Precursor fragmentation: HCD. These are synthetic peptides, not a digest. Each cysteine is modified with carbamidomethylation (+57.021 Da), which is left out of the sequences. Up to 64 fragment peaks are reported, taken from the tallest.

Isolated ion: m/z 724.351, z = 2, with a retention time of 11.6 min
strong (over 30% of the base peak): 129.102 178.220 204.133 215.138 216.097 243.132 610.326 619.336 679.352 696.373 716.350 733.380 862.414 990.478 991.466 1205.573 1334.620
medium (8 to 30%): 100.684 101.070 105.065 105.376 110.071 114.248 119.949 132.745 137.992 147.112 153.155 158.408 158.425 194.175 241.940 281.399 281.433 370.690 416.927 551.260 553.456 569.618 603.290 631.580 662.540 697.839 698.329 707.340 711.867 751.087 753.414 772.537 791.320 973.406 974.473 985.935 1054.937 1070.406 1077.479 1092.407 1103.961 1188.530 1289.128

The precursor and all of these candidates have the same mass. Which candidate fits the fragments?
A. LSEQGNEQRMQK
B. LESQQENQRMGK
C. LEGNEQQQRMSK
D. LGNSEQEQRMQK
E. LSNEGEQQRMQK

Candidate B.

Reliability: 99%
Peak assignments: 147.11 y1 | 204.13 y2 | 619.34 y5 | 733.38 y6 | 862.41 y7 | 990.48 y8 | 1205.57 y10 | 603.29 y10^2 | 1334.62 y11 | 243.13 b2 | 129.10 y1-H2O | 716.35 y6-NH3 | 551.26 y9-NH3^2 | 1188.53 y10-NH3 | 215.14 a2 | 101.07 imm. Q